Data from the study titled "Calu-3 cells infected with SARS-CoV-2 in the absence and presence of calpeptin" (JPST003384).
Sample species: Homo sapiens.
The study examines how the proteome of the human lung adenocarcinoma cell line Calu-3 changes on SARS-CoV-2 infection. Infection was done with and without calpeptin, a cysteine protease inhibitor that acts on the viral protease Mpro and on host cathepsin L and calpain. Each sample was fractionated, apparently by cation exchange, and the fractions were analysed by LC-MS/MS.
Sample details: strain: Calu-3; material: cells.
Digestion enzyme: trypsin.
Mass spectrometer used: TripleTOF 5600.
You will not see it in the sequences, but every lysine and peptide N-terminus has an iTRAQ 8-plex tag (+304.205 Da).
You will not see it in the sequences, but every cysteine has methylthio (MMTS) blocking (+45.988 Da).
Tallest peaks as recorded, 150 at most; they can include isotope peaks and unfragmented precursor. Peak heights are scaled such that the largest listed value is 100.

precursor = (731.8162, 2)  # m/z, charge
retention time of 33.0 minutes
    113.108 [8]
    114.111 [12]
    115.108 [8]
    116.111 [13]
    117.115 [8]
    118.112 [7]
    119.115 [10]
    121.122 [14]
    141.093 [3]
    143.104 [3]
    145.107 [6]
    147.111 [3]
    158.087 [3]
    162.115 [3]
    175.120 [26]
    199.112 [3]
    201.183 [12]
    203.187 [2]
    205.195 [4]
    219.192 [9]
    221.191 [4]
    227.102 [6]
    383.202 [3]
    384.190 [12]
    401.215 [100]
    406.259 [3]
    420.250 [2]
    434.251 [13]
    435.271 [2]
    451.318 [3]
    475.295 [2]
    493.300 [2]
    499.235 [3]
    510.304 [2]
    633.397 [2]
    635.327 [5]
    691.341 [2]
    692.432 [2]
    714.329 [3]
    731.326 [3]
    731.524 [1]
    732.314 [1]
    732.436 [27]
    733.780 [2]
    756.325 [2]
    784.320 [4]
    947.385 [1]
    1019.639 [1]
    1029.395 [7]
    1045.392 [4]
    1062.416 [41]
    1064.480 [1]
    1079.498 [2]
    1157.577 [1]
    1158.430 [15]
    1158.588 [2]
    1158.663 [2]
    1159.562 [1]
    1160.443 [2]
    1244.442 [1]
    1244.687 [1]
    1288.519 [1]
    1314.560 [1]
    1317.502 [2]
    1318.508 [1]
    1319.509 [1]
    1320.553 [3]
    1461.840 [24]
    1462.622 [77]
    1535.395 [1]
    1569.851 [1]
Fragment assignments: 113.108 [reporter] | 114.111 [reporter] | 115.108 [reporter] | 116.111 [reporter] | 117.115 [reporter] | 118.112 [reporter] | 119.115 [reporter] | 121.122 [reporter] | 175.120 [y1] | 227.102 [internal PE] | 383.202 [y3-H2O] | 384.190 [y3-NH3] | 401.215 [y3] | 406.259 [a1] | 434.251 [b1] | 493.300 [a2] | 635.327 [b3] | 756.325 [a4] | 784.320 [b4] | 947.385 [b5] | 1029.395 [y8] | 1045.392 [b6-NH3] | 1062.416 [b6] | 1288.519 [b8] | 1462.622 [prec]
Peptide: ESNCYDPER 98%
Mods: only the fixed ones | Error: +0.5 ppm | Matched intensity: 69% | Bond coverage: 6 of 8 | Source protein: Clathrin heavy chain 1 (CLTC, Q00610) | Protein's organism: Homo sapiens | Neutral mass: 1461.618 Da